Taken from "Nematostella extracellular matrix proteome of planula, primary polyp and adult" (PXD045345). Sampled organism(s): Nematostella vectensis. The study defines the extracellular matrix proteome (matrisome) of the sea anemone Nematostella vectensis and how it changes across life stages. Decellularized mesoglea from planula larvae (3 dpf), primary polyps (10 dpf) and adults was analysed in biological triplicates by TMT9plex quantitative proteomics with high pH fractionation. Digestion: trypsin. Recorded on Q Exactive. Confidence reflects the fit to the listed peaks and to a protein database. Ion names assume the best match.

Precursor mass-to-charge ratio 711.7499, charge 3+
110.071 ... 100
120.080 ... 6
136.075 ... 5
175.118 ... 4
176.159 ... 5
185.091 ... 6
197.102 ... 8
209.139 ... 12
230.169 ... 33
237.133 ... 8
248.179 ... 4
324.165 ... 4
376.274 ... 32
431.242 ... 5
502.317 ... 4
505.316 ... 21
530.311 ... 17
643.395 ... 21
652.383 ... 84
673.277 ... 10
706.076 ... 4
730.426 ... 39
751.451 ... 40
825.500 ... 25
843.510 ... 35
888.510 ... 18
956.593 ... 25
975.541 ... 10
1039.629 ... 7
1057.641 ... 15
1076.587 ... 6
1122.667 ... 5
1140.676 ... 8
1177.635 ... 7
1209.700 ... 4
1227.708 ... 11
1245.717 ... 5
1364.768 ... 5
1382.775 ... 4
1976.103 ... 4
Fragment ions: 110.071 immonium H; 120.080 immonium F; 209.139 int(HV-CO); 230.169 tag ion; 237.133 int(HV); 324.165 int(SHV); 376.274 y1; 431.242 b2; 502.317 a3; 505.316 y2; 530.311 b3; 643.395 b4; 652.383 y3; 706.076 p-NH3^3; 730.426 b5; 751.451 y4; 825.500 b6-H2O; 843.510 b6; 888.510 y5; 956.593 b7; 975.541 y6; 1039.629 b8-H2O; 1057.641 b8; 1076.587 y7; 1140.676 b9-H2O; 1177.635 y8; 1227.708 b10-H2O; 1245.717 b10; 1364.768 b11-H2O; 1382.775 b11
Rank 1: [+229.1629]-SNVLSLLTTSHVFEK[+229.1629] (0.99)
Modified residues: a TMT 6/10/11-plex tag on the N-terminus and a TMT 6/10/11-plex tag on K15
Chemical formula: C91[13C]8H163N21[15N]2O28
Error: +1.5 ppm
Share of listed intensity explained: 92%
Cleavages seen: 13 of 14
Organism: Nematostella vectensis
Observed mass: 2132.228 Da
Residues whose order the peaks leave open: S1-N2